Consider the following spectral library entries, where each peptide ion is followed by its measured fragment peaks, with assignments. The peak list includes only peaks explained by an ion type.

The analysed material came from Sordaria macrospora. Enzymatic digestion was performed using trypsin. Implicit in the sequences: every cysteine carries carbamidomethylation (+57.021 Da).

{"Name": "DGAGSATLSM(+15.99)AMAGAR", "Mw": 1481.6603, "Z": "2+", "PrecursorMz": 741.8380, "peakList": [[145.061, 7, "a2"], [173.056, 24, "b2"], [175.118, 10, "y1"], [216.097, 8, "a3"], [244.092, 17, "b3"], [301.115, 11, "b4"], [303.177, 13, "y3"], [370.132, 12, "b5-H2O"], [374.214, 19, "y4"], [388.145, 8, "b5"], [441.172, 13, "b6-H2O"], [459.181, 7, "b6"], [505.252, 11, "y5"], [542.221, 13, "b7-H2O"], [560.226, 7, "b7"], [576.293, 12, "y6"], [655.303, 8, "b8-H2O"], [659.327, 15, "y7-CH4SO"], [723.326, 22, "y7"], [746.357, 69, "y8-CH4SO"], [810.356, 100, "y8"], [859.445, 39, "y9-CH4SO"], [923.440, 42, "y9"], [960.493, 58, "y10-CH4SO"], [1024.487, 75, "y10"], [1031.526, 37, "y11-CH4SO"], [1095.524, 31, "y11"], [1118.561, 13, "y12-CH4SO"], [1175.578, 12, "y13-CH4SO"], [1239.580, 13, "y13"]]}
Est. probability: 95%

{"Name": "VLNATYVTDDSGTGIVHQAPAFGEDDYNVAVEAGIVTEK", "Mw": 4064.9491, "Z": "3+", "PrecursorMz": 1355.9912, "peakList": [[327.202, 44, "b3"], [377.203, 35, "y3"], [398.239, 20, "b4"], [476.271, 39, "y4"], [481.275, 17, "b5-H2O"], [499.288, 14, "b5"], [644.340, 27, "b6-H2O"], [645.331, 22, "b6-NH3"], [646.379, 39, "y6"], [662.350, 20, "b6"], [717.414, 47, "y7"], [744.398, 14, "b7-NH3"], [846.459, 61, "y8"], [945.520, 37, "y9"], [1016.558, 92, "y10"], [1115.636, 19, "y11"], [1229.676, 14, "y12"], [1392.736, 31, "y13"], [1507.754, 20, "b15"], [1834.837, 20, "y35++"], [1942.927, 13, "b19"], [2124.003, 37, "y20"], [2195.072, 14, "y21"], [2460.147, 27, "y23"], [2974.404, 41, "y29"], [3204.452, 35, "y31"], [3287.483, 16, "y32-H2O"], [3387.553, 18, "y33-NH3"], [3404.566, 100, "y33"]]}
Est. probability: 99%